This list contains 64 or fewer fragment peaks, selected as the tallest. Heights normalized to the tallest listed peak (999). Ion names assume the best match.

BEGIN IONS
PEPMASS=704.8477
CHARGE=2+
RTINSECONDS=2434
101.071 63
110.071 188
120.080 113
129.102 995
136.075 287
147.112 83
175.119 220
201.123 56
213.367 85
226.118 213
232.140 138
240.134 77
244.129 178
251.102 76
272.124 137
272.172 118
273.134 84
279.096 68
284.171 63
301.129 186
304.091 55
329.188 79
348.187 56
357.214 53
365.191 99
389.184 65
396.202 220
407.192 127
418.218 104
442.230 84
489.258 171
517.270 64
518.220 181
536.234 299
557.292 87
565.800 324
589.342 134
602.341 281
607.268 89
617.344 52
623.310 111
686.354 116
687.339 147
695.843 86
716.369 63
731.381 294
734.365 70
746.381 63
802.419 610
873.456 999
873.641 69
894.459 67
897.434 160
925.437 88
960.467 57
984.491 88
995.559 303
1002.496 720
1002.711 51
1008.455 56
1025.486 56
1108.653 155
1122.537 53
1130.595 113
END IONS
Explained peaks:
* 175.119 = y1
* 232.140 = y2
* 418.218 = y3
* 489.258 = y4
* 602.341 = y5
* 731.381 = y6
* 802.419 = y7
* 873.456 = y8
* 1002.496 = y9
* 1130.595 = y10
* 565.800 = y10(2+)
* 623.310 = y11(2+)
* 279.096 = b2
* 407.192 = b3
* 536.234 = b4
* 607.268 = b5
* 984.491 = y9-18
* 557.292 = y10-17(2+)
* 389.184 = b3-18
* 518.220 = b4-18
* 251.102 = a2
* 695.843 = prec-18(2+)
* 244.129 = internal DK
* 272.124 = internal EAA
* 136.075 = immonium Y
Best candidate: YDKEAAELAWGR
Certainty: 0.99
Modified residues: none
Formula: C63H93N17O20
Theoretical neutral mass: 1407.6783 Da
Bond coverage: 11 of 11
Residues the ladder does not order: none

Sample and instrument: Taxonomy: Maribacter sp. MAR_2009_72. Sample conditions: strain: MAR_2009_72 (DSM 29384); material: cells; medium: HaHa_100V with 0.3 g/L casamino acids; treatment: galactose; dose: 2 g/L; time: harvest at OD600 0.25. Protein cleavage by trypsin. Precursors were fragmented using HCD; instrument: Q Exactive HF.